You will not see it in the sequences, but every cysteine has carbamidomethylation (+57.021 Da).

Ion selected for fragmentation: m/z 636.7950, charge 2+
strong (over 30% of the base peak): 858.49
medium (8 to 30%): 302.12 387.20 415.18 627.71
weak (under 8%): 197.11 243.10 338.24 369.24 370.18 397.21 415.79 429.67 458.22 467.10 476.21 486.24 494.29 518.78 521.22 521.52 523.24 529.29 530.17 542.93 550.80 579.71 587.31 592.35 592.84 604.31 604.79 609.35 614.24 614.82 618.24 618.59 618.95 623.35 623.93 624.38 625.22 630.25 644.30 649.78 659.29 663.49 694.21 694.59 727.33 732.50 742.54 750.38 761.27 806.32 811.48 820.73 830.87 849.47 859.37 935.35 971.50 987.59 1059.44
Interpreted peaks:
338.24 y2
467.10 y3
614.24 y4
761.27 y5
858.49 y6
429.67 y6(2+)
550.80 y8(2+)
302.12 b3
415.18 b4
806.32 b7
935.35 b8
397.21 b4-H2O
494.29 b5-H2O
387.20 a4
627.71 parent-H2O(2+)
859.37 y6 M+1
Proposed peptide: GDEIPFFEYR
Confidence: 0.99
Elemental formula: C60H81N13O18
Calculated monoisotopic mass: 1271.5823 Da
Precursor mass error: -5.3 ppm
Bond coverage: 7 of 9
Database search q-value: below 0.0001
Taxon: Prymnesium parvum

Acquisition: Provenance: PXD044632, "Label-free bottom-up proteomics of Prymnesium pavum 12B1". Sample origin: Prymnesium parvum. Protease used: trypsin. MS/MS on Orbitrap Fusion, fragmentation by CID. Expect fragment mass errors of up to 0.5 m/z.